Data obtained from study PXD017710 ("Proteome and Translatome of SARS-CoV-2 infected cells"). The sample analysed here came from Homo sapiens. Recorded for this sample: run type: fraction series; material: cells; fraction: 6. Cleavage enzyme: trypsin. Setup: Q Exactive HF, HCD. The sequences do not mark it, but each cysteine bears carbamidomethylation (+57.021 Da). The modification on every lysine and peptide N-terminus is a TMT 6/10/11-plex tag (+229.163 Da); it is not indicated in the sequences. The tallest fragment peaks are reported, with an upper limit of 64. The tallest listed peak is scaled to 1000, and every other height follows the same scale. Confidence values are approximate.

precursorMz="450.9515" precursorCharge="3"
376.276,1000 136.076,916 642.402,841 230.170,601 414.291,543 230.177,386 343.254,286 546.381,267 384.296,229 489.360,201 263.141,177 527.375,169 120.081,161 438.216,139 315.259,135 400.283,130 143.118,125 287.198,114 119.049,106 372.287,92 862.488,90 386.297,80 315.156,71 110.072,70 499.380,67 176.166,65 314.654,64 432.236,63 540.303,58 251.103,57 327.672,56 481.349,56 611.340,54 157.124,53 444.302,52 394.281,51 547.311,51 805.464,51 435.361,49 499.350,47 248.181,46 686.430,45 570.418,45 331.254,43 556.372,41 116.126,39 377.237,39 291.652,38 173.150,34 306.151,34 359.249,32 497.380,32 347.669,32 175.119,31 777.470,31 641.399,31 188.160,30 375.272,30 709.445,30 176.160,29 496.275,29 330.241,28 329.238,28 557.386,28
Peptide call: LALDYGIK, 50% or LAIDYGIK, 50%
These differ only by I and L, which have the same mass.
Neutral mass: 1349.833 Da
Interpreted peaks, assuming the first: imm. Y (136.076); whole tag (230.170); a1 (315.259); b1 (343.254); y1-NH3 (359.249); y1 (376.276); a2 (386.297); b2 (414.291); y2 (489.360); a3 (499.380); b3 (527.375); y3 (546.381); b4 (642.402); y4 (709.445); a5 (777.470); b5 (805.464); b6 (862.488)